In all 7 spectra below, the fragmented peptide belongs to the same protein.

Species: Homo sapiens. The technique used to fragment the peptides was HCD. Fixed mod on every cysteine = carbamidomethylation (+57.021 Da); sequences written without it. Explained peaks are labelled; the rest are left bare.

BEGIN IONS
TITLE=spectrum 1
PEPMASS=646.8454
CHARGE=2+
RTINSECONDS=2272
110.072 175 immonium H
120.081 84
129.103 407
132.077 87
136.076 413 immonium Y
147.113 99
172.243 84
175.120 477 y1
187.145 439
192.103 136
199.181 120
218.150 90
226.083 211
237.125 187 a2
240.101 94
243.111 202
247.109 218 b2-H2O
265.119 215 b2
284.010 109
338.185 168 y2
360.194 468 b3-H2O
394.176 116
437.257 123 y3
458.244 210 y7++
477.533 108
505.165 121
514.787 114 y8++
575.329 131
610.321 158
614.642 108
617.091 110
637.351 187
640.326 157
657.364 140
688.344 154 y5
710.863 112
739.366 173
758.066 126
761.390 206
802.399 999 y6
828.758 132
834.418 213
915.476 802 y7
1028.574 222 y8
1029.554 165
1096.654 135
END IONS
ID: YTILNNHVYR, secure, 99%

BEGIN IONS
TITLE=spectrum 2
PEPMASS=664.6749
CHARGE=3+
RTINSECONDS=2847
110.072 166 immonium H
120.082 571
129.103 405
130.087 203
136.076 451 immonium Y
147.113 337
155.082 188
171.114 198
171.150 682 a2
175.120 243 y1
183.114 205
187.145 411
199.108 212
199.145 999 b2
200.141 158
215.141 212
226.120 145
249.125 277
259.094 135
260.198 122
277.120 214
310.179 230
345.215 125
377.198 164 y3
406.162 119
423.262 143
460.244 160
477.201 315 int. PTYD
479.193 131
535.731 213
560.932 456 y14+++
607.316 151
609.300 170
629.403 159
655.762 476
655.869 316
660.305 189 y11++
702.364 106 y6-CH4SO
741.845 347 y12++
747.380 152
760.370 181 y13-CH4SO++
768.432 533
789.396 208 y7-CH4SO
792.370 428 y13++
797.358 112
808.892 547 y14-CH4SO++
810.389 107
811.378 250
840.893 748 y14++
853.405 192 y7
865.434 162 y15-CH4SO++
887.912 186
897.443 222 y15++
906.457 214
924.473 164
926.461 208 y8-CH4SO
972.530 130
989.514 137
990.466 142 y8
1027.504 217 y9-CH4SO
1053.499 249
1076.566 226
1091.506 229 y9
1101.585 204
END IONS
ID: VVLPTYDITHSM[Oxidation]LEAMR, probable, 95%

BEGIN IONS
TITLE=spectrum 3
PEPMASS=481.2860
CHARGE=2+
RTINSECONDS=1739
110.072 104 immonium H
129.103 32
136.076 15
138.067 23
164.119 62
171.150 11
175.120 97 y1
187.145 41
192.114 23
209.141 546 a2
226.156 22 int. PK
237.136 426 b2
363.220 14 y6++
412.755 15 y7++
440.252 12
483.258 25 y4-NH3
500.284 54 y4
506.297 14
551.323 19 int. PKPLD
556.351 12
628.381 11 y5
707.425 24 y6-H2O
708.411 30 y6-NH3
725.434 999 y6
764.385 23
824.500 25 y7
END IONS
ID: HVPKPLDR, secure, 99%

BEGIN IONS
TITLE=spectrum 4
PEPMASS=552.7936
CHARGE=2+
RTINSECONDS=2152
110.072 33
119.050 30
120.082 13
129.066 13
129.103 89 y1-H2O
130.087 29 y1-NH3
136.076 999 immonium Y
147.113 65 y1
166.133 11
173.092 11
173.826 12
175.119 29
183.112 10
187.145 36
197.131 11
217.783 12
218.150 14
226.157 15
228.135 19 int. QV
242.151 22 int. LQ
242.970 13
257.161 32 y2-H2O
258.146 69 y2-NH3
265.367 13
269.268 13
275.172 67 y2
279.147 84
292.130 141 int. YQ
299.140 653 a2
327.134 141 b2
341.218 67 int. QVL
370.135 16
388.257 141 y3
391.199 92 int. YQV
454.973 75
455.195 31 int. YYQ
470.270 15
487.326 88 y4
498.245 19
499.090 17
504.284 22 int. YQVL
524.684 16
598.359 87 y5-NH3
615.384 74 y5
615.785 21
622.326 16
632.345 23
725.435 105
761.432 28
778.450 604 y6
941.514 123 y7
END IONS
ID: YYYQVLQK, secure, 99%

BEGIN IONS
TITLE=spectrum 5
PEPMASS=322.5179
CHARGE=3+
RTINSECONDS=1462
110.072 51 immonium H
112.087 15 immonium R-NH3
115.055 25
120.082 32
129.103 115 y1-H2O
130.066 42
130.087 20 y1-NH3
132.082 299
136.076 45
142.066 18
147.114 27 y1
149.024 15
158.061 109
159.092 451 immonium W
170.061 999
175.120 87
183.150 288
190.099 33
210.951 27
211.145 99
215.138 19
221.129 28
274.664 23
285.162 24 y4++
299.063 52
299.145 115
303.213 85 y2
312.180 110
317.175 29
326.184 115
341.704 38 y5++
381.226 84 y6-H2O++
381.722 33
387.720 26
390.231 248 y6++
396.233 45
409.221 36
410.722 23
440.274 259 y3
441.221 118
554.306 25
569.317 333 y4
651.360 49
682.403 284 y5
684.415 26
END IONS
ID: WPLEHRK, secure, 99%

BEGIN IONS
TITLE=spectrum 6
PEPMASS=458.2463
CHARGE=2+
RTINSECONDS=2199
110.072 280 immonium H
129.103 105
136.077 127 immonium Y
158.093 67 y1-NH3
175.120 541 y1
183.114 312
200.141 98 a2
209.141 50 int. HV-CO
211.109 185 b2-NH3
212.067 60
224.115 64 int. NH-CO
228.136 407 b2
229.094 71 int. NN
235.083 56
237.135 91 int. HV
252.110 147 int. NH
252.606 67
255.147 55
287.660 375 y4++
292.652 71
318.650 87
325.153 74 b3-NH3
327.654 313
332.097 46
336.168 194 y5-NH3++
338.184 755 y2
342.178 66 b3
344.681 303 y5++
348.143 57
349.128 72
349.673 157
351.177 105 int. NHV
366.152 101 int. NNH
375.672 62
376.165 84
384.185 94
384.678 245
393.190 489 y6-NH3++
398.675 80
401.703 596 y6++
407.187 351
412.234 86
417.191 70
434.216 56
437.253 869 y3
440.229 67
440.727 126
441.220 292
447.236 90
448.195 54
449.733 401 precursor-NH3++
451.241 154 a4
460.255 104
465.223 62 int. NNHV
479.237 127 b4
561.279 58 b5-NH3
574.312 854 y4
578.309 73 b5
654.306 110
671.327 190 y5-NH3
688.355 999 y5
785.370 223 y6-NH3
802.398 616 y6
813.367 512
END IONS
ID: LNNHVYR, secure, 99%

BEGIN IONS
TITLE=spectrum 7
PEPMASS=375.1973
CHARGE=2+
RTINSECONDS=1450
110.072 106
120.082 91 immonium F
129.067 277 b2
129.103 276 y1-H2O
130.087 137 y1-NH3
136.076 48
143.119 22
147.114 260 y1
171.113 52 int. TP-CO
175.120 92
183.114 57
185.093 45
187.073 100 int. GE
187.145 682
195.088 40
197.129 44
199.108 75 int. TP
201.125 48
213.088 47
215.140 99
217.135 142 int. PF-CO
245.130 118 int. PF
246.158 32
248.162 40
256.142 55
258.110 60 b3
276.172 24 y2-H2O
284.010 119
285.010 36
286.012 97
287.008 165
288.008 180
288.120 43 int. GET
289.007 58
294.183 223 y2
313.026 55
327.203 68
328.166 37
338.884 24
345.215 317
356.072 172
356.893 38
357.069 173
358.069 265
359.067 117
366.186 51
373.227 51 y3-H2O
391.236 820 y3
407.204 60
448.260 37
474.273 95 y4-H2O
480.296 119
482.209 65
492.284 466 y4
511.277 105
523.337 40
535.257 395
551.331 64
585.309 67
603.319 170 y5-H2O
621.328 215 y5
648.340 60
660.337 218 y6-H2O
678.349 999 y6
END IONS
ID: AGETPFK, secure, 99%

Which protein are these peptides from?
Protein O-glucosyltransferase 3 (POGLUT3, Q7Z4H8).

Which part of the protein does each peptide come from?
AGETPFK (67-73), HVPKPLDR (88-95), YTILNNHVYR (196-205), LNNHVYR (199-205), WPLEHRK (243-249), VVLPTYDITHSMLEAMR (271-287), YYYQVLQK (460-467).

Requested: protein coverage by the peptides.
The coverage comes to 57 of 507 residues, or 11%.